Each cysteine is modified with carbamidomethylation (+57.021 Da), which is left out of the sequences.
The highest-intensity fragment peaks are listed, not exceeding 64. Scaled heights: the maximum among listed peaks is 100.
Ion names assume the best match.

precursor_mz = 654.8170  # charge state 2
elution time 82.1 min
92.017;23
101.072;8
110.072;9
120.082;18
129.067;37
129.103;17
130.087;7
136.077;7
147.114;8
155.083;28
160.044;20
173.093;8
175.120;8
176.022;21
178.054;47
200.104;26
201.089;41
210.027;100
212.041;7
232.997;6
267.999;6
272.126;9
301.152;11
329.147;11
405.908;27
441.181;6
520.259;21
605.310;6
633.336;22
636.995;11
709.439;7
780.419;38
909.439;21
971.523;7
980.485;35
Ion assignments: y(1)+ +K (147.114), y(4)+ +NQM (520.259), y(5)+ +L (633.336), y(6)+ +F (780.419), y(7)+ +E (909.439), y(8)+ +A (980.485), b(2)+ +GA (129.067), b(3)+ +A (200.104), b(4)+ +E (329.147), y(1)-H2O+ (129.103), y(1)-NH3+ (130.087), a(2)+ (101.072), a(4)+ (301.152), internal-AAE (272.126), immonium F (120.082)
Interpretation: GAAEAEFLNQMK
Match confidence: very high, 99%
Molecular formula: C56H89N15O19S
Calculated mass: 1307.6180 Da
Mass error: +1.1 ppm
Bond coverage: 8 of 11
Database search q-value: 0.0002
Order not shown by the fragments: G1-A2, N9-M11

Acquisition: Protease for the digest: trypsin. Data were collected on Q Exactive.